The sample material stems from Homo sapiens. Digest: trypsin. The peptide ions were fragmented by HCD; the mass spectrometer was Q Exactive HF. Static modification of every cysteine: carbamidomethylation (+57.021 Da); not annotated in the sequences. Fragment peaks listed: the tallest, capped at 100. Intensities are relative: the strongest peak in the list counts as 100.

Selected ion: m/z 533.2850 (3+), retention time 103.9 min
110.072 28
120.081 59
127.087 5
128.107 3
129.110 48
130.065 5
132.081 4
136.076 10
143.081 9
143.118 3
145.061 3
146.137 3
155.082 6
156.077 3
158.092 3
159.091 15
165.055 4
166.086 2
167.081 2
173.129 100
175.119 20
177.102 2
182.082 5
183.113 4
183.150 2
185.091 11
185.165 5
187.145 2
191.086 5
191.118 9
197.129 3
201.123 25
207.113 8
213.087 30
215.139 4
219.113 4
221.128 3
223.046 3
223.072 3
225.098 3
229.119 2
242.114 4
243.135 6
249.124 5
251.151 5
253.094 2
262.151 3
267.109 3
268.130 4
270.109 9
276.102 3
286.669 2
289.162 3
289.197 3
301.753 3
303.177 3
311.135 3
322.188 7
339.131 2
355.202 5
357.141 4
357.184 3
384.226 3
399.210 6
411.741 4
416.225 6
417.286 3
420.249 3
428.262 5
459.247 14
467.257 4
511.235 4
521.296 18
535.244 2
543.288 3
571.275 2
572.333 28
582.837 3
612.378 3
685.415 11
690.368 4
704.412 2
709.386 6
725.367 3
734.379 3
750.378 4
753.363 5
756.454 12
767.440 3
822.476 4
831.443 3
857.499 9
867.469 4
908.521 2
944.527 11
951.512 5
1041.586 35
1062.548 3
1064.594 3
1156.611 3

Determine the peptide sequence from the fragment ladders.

The 3+ precursor at m/z 533.2850 corresponds to a neutral mass of 1596.833 Da.

The y ladder begins at 19.018 (water plus a proton) and is read from the C-terminus:
y1 175.119: +156.101 = R
y2 322.188: +147.069 = F
y3 459.247: +137.059 = H
y4 572.333: +113.086 = L/I
y5 685.415: +113.082 = L/I
y6 756.454: +71.039 = A
y7 857.499: +101.045 = T
y8 944.527: +87.028 = S
y9 1041.586: +97.059 = P
y10 1156.611: +115.025 = D
Gap between the last y ion and the whole peptide (MH+): 441.23 = a gap that this step does not resolve

Result: (441.23 Da)DPSTALLHFR, incomplete where a mass is shown. I and L are not distinguished.

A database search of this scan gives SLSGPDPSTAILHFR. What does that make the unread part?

Gap 441.23 -> SLSGP (441.222)
Peptide mass: 1596.826 Da (calculated).

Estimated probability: 0.99
Marked peaks: 173.129 a(2) | 120.081 Imm-F | 1041.586 y(9) | 213.087 PD internal | 572.333 y(4) | 110.072 Imm-H | 201.123 b(2) | 175.119 y(1) | 521.296 y(9)++ | 459.247 y(3) | 756.454 y(6) | 944.527 y(8) | 685.415 y(5) | 185.091 PS internal | 270.109 GPD internal | 857.499 y(7) | 322.188 y(2) | 155.082 GP internal | 127.087 GP-CO internal | 251.151 LH internal | 357.141 SGPD internal | 242.114 SGP internal | 183.113 b(2)-H2O | 1156.611 y(10) | 158.092 y(1)-NH3 | 145.061 SG internal | 420.249 y(7)-H2O++ | 286.669 y(4)++ | 167.081 PS-H2O internal